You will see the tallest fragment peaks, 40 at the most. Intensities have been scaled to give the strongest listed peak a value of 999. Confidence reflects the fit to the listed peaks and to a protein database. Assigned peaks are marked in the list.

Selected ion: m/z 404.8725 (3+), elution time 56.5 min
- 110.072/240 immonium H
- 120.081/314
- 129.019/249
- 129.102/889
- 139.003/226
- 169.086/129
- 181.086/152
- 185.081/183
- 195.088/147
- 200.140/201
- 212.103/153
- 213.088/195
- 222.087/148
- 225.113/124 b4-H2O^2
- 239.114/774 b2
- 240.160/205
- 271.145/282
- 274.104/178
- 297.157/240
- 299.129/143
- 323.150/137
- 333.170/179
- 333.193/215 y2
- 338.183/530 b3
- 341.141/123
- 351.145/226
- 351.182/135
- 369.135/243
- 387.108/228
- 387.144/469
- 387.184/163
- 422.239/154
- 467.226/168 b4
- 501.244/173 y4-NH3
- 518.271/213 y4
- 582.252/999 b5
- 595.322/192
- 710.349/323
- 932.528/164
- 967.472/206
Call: THVEDLNAKW - confident
PTMs: none
Calculated mass: 1211.5935 Da
Mass error: +1.8 ppm
Bonds covered: 6 of 9
From protein: TNFAIP3-interacting protein 2 (TNIP2, Q8NFZ5)
Taxon: Homo sapiens
Stretches of unproven order: T1-H2, N7-A8, K9-W10

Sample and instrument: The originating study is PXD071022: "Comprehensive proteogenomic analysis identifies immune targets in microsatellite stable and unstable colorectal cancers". The sample derives from Homo sapiens. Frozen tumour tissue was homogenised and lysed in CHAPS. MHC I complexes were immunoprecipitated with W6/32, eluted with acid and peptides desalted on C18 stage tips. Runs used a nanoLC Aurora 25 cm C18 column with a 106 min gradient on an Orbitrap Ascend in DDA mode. The workflow contained no protease digestion step. For these measurements the instrument was Orbitrap Ascend.